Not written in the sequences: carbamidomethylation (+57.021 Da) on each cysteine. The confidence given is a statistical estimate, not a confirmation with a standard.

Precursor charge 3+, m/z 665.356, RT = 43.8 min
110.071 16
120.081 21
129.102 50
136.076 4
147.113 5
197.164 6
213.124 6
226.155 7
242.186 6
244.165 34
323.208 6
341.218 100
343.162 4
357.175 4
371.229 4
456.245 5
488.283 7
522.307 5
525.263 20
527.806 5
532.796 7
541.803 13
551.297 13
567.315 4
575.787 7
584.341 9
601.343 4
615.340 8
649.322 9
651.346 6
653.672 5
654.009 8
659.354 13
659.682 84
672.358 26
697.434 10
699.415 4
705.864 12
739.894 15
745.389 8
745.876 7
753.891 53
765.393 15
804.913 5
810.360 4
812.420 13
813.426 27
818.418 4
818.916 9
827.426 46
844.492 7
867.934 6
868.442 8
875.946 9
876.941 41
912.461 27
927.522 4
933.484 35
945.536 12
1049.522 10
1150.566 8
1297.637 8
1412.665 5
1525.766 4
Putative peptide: KLENVLFTHFNYFPPK
Confidence in the match: 99%
Calculated mass: 1993.0462 Da | Observed mass: 1993.046 Da
Interpreted peaks:
110.07: H immonium
120.08: F immonium
129.10: y(1)-H2O
136.08: Y immonium
147.11: y(1)
226.16: y(2)-H2O
242.19: b(2)
244.17: y(2)
323.21: y(3)-H2O
341.22: y(3)
343.16: int(ENV)
357.18: int(LEN)
371.23: b(3)
456.25: int(LENV)
488.28: y(4)
525.26: y(8)(2+)
532.80: b(9)-H2O(2+)
541.80: b(9)(2+)
567.32: b(5)-NH3
575.79: y(9)(2+)
584.34: b(5)
615.34: b(10)(2+)
649.32: y(10)(2+)
651.35: y(5)
659.35: precursor-H2O(3+)
659.68: precursor-NH3(3+)
672.36: b(11)(2+)
705.86: y(11)(2+)
753.89: b(12)(2+)
765.39: y(6)
812.42: y(13)(2+)
818.42: b(13)-H2O(2+)
818.92: b(13)-NH3(2+)
827.43: b(13)(2+)
844.49: b(7)
867.93: y(14)-H2O(2+)
868.44: y(14)-H2O(2+)+i
875.95: b(14)(2+)
876.94: y(14)(2+)
912.46: y(7)
927.52: b(8)-H2O
933.48: y(15)(2+)
945.54: b(8)
1049.52: y(8)
1150.57: y(9)
1297.64: y(10)

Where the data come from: The sample: run type: standard. Peptides were fragmented with HCD. The sample consists of synthetic peptides.